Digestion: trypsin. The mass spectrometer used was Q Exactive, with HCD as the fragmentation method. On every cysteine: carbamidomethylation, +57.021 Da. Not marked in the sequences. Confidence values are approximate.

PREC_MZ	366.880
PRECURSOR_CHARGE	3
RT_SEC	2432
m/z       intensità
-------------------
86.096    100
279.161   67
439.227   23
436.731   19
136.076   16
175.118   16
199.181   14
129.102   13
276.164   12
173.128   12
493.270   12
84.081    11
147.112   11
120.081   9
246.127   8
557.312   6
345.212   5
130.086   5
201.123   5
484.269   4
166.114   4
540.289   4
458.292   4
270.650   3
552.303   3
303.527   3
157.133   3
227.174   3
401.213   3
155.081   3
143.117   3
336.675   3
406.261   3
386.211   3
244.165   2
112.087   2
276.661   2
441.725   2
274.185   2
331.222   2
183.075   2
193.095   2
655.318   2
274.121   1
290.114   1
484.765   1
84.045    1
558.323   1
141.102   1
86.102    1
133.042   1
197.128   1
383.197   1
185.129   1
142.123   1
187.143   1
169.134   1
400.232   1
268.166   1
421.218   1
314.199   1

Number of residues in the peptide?
9 residues long.

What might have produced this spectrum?
  ILTVDPERR (99%)

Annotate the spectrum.
y1: 175.118
y2: 331.222
y2++: 166.114
y4: 557.312
y4++: 279.161
y5++: 336.675
y6++: 386.211
y7++: 436.731
y8++: 493.270
b2: 227.174
y2-NH3: 314.199
y4-NH3: 540.289
y4-NH3++: 270.650
y5-NH3: 655.318
y8-H2O++: 484.269
y8-NH3++: 484.765
a2: 199.181
internal TV-CO: 173.128
internal TV: 201.123
imm E-H2O: 84.045
imm L/I: 86.096
imm R-NH3: 112.087

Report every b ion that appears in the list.
b2.

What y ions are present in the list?
y1, y2, y4, y5, y6, y7 and y8.

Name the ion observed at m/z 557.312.
That peak, m/z 557.312, is y4: the last 4 residues (PERR), charge 1+.

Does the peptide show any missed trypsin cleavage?
The enzyme failed to cut after R8, giving a count of 1.